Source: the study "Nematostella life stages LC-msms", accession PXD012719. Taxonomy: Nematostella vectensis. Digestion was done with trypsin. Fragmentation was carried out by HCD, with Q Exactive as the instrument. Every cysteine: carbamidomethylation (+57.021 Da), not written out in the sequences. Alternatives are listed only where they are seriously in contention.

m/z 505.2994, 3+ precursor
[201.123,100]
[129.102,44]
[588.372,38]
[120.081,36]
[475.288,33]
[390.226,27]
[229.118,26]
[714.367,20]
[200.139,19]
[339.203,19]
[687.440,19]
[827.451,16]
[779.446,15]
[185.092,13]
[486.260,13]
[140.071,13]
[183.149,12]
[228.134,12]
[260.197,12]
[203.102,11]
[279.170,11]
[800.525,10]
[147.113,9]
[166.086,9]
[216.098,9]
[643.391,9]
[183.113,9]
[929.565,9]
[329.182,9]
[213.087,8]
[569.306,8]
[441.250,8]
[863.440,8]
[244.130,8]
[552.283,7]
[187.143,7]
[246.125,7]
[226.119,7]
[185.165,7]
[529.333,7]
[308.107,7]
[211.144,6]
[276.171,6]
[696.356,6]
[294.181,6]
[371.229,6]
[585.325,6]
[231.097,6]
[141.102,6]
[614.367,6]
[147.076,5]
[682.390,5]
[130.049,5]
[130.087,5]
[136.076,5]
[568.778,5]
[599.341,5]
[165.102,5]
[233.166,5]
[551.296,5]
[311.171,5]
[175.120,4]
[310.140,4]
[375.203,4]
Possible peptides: {"DLIDKEIVISQLK": "99%"}
Elemental formula: C68H120N16O22; Error: +0.0 ppm; Explained intensity: 51%; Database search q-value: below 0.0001; From protein: Uncharacterized protein (NEMVEDRAFT_v1g246748, A7SQE6); Location: 732-744; Taxon: Nematostella vectensis
Fragment annotation:
129.10	y1-H2O
130.09	y1-NH3
147.11	y1
201.12	a2
216.10	internal SQ
229.12	b2
244.13	internal DK
260.20	y2
311.17	internal ISQ-H2O
329.18	internal ISQ
371.23	y3-NH3
475.29	y4
529.33	y9^2+
585.33	b5
588.37	y5
643.39	y11^2+
687.44	y6
696.36	b6-H2O
714.37	b6
800.53	y7
827.45	b7
929.57	y8